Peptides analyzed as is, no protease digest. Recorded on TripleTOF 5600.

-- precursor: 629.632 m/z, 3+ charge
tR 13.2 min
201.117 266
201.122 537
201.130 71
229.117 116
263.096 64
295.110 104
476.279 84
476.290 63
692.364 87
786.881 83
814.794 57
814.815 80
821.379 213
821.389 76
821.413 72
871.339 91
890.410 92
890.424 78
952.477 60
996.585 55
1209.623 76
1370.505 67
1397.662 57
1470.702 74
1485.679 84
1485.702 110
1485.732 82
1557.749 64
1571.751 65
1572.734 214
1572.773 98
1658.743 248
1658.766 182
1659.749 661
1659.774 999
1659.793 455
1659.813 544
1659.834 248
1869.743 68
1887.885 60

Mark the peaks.
y4 at 476.28; y6 at 692.36; y7 at 821.39; y8 at 952.48; y10 at 1209.62; y12 at 1397.66; y14 at 1571.75; y15 at 1658.77; b2 at 229.12; y15-NH3²⁺ at 821.38; a2 at 201.12; y14 isotope at 1572.77

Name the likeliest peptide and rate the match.
DISSSTSRTMESESLRT
ID confidence: 99%